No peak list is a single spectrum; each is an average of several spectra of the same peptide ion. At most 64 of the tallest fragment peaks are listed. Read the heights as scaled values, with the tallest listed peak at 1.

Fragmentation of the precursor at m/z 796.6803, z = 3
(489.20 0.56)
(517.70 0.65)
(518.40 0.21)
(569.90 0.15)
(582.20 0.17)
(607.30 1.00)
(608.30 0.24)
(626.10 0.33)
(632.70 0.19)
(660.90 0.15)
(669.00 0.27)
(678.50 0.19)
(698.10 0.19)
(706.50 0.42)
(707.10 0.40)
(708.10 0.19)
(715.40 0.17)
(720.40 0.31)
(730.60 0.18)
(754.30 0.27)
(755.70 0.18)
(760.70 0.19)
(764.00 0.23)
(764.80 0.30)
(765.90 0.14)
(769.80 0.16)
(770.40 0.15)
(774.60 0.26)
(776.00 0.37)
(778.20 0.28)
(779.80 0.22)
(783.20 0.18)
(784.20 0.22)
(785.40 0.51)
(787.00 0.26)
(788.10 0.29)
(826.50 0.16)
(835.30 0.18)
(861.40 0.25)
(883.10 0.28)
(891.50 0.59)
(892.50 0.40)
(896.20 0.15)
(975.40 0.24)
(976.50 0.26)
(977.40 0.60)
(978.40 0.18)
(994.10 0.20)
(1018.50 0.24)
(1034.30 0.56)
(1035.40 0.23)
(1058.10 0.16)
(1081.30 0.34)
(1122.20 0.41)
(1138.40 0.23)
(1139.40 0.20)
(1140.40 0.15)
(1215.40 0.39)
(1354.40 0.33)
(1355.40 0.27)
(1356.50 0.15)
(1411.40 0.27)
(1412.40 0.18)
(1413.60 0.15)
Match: KEDSC[Carbamidomethyl]QLNYSEGPC[Carbamidomethyl]LGM[Oxidation]QQK
Probability correct: 0.90
Modified residues: carbamidomethylation on C5, carbamidomethylation on C14 and oxidation on M17
Formula: C96H154N28O37S3
Calculated monoisotopic mass: 2387.0192 Da
Intensity explained: 47%
Backbone bonds with an ion: 8 of 19
Order not fixed by the main ion series: K1-L7, P13-C14, G16-K20
Annotated peaks: 489.20 is y8 2+, 517.70 is y9 2+, 569.90 is b9 2+, 582.20 is y10 2+, 607.30 is y5, 608.30 is y5 isotope, 626.10 is y11 2+, 706.50 is b12 2+, 707.10 is y12 2+, 720.40 is y6, 861.40 is b7, 891.50 is b15 2+, 975.40 is b8, 977.40 is y8, 978.40 is y8 isotope, 1034.30 is y9, 1035.40 is y9 isotope, 1138.40 is b9, 1139.40 is b9 isotope, 1354.40 is b11, 1355.40 is b11 isotope, 1411.40 is b12, 1412.40 is b12 isotope

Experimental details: Biological source: Rattus norvegicus. For these spectra the fragmentation method was CID. Fragment m/z values are accurate only to about 0.5.